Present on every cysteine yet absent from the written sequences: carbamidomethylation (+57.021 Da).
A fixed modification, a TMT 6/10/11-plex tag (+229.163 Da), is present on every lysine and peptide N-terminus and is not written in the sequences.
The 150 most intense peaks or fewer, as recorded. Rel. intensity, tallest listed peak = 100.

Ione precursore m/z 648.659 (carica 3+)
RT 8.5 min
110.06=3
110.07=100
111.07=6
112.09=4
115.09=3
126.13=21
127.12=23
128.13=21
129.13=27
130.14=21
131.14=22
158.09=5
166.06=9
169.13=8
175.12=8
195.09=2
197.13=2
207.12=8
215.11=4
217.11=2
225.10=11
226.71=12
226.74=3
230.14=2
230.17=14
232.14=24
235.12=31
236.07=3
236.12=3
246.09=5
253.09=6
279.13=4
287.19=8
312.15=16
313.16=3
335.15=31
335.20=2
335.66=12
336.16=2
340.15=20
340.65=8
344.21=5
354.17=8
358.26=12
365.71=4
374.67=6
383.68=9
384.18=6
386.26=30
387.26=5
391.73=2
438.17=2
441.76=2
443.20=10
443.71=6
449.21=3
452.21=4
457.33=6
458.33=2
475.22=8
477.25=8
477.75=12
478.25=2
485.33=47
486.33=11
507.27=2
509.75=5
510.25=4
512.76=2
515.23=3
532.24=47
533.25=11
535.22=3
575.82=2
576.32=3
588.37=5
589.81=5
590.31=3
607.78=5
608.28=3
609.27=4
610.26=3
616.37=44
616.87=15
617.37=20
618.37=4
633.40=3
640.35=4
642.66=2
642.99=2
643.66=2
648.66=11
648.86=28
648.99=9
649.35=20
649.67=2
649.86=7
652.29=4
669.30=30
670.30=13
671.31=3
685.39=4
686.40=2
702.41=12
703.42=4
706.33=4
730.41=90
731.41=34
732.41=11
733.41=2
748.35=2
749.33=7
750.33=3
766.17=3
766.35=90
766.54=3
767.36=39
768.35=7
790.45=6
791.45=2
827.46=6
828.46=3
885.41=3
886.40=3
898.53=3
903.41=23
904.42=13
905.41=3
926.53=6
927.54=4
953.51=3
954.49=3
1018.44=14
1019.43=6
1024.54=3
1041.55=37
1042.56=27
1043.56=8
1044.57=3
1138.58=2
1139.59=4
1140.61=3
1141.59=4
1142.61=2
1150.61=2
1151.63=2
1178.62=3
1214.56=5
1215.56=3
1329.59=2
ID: GVVMNPVDHPHGGGEGR
ID confidence: 99%
Modifications: only the fixed ones | Calculated mass: 1942.9635 Da | Intensity explained: 81% | Bonds covered: 14 of 16 | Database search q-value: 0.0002 | Order taken from the database: G13-E15
Labelled peaks: 110.07 -> imm. H, 730.41 -> b5, 766.35 -> y8, 532.24 -> y6, 485.33 -> b3, 616.37 -> b4, 767.36 -> y8 13C, 1041.55 -> b8, 731.41 -> b5 13C, 235.12 -> internal HP, 335.15 -> y7²⁺, 386.26 -> b2, 669.30 -> y7, 1042.56 -> b8 13C, 129.13 -> reporter ion, 232.14 -> y2, 903.41 -> y9, 127.12 -> reporter ion, 131.14 -> reporter ion, 126.13 -> reporter ion, 130.14 -> reporter ion, 128.13 -> reporter ion, 617.37 -> b4 13C, 312.15 -> internal PVD, 1018.44 -> y10, 230.17 -> tag ion, 904.42 -> y9 13C, 670.30 -> y7 13C, 358.26 -> a2, 702.41 -> a5, 335.66 -> y7²⁺ 13C, 533.25 -> y6 13C, 732.41 -> b5 13C2, 648.66 -> parent³⁺, 486.33 -> b3 13C, 225.10 -> internal DH-CO, 443.20 -> y9-H2O²⁺, 383.68 -> y8²⁺, 648.99 -> parent³⁺ 13C, 1043.56 -> b8 13C2, 287.19 -> b1, 207.12 -> internal HP-CO, 475.22 -> y5, 169.13 -> internal PV-CO, 175.12 -> y1, 749.33 -> y8-NH3, 768.35 -> y8 13C2, 457.33 -> a3, 253.09 -> internal DH, 374.67 -> y8-H2O²⁺, 384.18 -> y8²⁺ 13C, 111.07 -> imm. H 13C, 926.53 -> b7, 443.71 -> y9-H2O²⁺ 13C, 827.46 -> b6, 1214.56 -> y12, 246.09 -> internal MN, 158.09 -> y1-NH3, 387.26 -> b2 13C, 607.78 -> y12²⁺, 589.81 -> b9²⁺, 588.37 -> a4, 215.11 -> y2-NH3, 703.42 -> a5 13C, 927.54 -> b7 13C, 618.37 -> b4 13C2, 452.21 -> y9²⁺, 112.09 -> imm. R-NH3, 236.12 -> internal HP 13C, 1215.56 -> y12 13C, 905.41 -> y9 13C2, 1178.62 -> b9, 608.28 -> y12²⁺ 13C, 313.16 -> internal PVD 13C, 828.46 -> b6 13C, 590.31 -> b9²⁺ 13C, 1044.57 -> b8 13C3, 671.31 -> y7 13C2, 750.33 -> y8-NH3 13C, 898.53 -> a7, 535.22 -> internal PHGGGE, 449.21 -> internal PVDH, 642.99 -> parent-H2O³⁺ 13C, 733.41 -> b5 13C3, 197.13 -> internal PV, 1151.63 -> a9 13C, 458.33 -> a3 13C, 748.35 -> y8-H2O, 1150.61 -> a9, 336.16 -> y7²⁺ 13C2, 195.09 -> internal HG, 642.66 -> parent-H2O³⁺

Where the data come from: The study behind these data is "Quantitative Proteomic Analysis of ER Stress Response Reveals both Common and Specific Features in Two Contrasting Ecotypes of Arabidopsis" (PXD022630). Sampled organism(s): Arabidopsis thaliana. Recorded for this sample: material: whole seedlings. Proteins were subjected to digestion with trypsin. Fragmentation: HCD; instrument: Q Exactive.